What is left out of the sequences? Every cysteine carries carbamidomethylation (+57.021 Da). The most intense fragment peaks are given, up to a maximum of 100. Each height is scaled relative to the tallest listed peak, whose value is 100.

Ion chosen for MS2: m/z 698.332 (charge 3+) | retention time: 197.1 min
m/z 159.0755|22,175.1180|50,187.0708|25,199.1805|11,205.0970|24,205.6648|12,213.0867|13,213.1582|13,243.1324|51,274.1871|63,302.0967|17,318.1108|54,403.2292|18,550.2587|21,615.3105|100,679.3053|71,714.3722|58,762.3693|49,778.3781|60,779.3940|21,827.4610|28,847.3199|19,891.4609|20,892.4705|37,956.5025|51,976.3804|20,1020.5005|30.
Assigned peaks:
175.1180: y1
274.1871: y2
403.2292: y3
550.2587: y4
679.3053: y5
778.3781: y6
891.4609: y7
1020.5005: y8
187.0708: b2
318.1108: b3
847.3199: b8
615.3105: y5-CH4SO
714.3722: y6-CH4SO
827.4610: y7-CH4SO
956.5025: y8-CH4SO
159.0755: a2
213.1582: int LV
243.1324: int EL
302.0967: int DDA
Call: ADMVDDAELLELVEM[+15.9949]EVR
Chance of being right: 0.99
Other possibilities: none
Mods: oxidation on M15; Calculated mass: 2091.9704 Da; Explained intensity: 81%; Protein: Elongation factor Tu (tufA, P09591); Position in protein: 138-155; Organism: Pseudomonas aeruginosa; Precursor neutral mass: 2091.974 Da; Residues the ladder does not order: A1-D2, V4-E8

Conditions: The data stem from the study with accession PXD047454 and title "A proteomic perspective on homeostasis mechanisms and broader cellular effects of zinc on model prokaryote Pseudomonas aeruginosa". The sample was obtained from Pseudomonas aeruginosa PAO1. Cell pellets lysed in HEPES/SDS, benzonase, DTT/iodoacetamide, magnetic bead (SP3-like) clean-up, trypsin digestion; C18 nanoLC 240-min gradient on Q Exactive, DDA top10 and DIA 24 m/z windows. Sample conditions: material: cells; medium: M9 minimal medium; time: 16 h (mid-log phase). The proteins had been digested by trypsin. Mass spectrometer: Q Exactive.